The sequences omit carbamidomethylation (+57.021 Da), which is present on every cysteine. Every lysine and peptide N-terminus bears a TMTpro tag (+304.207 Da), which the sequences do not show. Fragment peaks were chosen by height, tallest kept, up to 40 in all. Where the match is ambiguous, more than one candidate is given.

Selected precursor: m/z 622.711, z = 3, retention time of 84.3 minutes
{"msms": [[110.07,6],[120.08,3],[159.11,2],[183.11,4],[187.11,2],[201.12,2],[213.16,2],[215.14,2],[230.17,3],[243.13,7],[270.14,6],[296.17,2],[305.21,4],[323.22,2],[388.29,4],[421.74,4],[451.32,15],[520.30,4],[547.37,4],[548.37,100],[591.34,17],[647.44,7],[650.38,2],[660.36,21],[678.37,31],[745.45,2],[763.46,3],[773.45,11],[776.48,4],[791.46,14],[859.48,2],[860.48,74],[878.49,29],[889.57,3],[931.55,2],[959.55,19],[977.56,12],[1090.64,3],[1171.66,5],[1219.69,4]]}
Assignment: TNASISVLEVPK
Reliability: almost certain
Alternatives: -
Monoisotopic mass: 1865.1119 Da
Explained intensity: 90%
Bond coverage: 10 of 11
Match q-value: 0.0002
Species: Rattus norvegicus
Residues the ladder does not order: T1-N2
Ions assigned: {"y1": 451.32, "y2": 548.37, "y3": 647.44, "y4": 776.48, "y5": 889.57, "b2": 520.30, "b3": 591.34, "b4": 678.37, "b5": 791.46, "b6": 878.49, "b7": 977.56, "b8": 1090.64, "b9": 1219.69, "b4-H2O": 660.36, "b5-H2O": 773.45, "b6-H2O": 860.48, "b7-H2O": 959.55, "a4": 650.38, "a5": 763.46, "int(SV-CO)": 159.11, "int(SI-H2O)": 183.11, "int(SV)": 187.11, "int(SI)": 201.12, "int(VL)": 213.16, "int(LE-CO)": 215.14, "int(LE)": 243.13, "tag ion": 305.21}

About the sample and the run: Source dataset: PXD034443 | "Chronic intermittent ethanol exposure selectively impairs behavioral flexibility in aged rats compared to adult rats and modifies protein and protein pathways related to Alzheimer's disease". Sample from Rattus norvegicus. Sample conditions: material: hippocampus; time: young adult (8 weeks old at start); tmt mix: ethanol gavage and water gavage rats; fraction: 7. The sample was digested using trypsin. Instrument | Q Exactive HF.